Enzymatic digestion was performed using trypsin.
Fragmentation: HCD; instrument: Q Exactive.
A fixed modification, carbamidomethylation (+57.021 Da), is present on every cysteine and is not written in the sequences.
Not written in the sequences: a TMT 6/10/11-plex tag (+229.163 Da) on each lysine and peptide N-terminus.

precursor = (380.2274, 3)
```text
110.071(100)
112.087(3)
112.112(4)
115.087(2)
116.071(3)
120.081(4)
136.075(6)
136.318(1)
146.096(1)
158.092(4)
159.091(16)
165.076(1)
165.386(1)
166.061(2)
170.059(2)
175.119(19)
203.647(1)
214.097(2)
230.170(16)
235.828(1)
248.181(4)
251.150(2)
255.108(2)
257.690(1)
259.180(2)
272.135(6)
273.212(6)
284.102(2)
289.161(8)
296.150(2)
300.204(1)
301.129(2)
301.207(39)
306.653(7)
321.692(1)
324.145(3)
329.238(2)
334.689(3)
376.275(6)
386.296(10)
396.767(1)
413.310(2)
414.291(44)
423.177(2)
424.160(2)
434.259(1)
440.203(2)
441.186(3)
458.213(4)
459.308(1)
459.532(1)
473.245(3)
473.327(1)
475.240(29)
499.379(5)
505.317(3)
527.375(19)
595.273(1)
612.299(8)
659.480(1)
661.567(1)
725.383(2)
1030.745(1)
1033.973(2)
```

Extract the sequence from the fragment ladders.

The 3+ precursor ion, m/z 380.2274, has neutral mass 1137.660 Da.

y series, C-terminal residue first, counted from water plus a proton (19.018):
y1 175.119: +156.101 = R
y2 289.161: +114.042 = N
y3 475.240: +186.079 = W
y4 612.299: +137.059 = H
y5 725.383: +113.084 = L/I
The whole peptide (MH+) lies 413.28 above the last y ion, matching a gap that could be A + L/I, after taking off the terminal +229.16

Here is the b series, read from the N-terminus and starting from a proton (1.007):
b1 301.207: +300.200 = A with the terminal +229.16
b2 414.291: +113.084 = L/I
b3 527.375: +113.084 = L/I

Answer: the peptide is ALLHWNR, with calculated mass 1137.661 Da. The ladders do not distinguish L from I.

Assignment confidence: 0.99
Fragment ions: y1 (175.119), y2 (289.161), y3 (475.240), y4 (612.299), y4^2+ (306.653), y5 (725.383), b1 (301.207), b2 (414.291), b3 (527.375), y1-NH3 (158.092), y2-NH3 (272.135), y3-NH3 (458.213), y4-NH3 (595.273), a1 (273.212), a2 (386.296), a3 (499.379), internal LH (251.150), internal HW-CO (296.150), internal WN (301.129), internal HW (324.145), H immonium (110.071), R-NH3 immonium (112.087), W immonium (159.091), whole tag (230.170)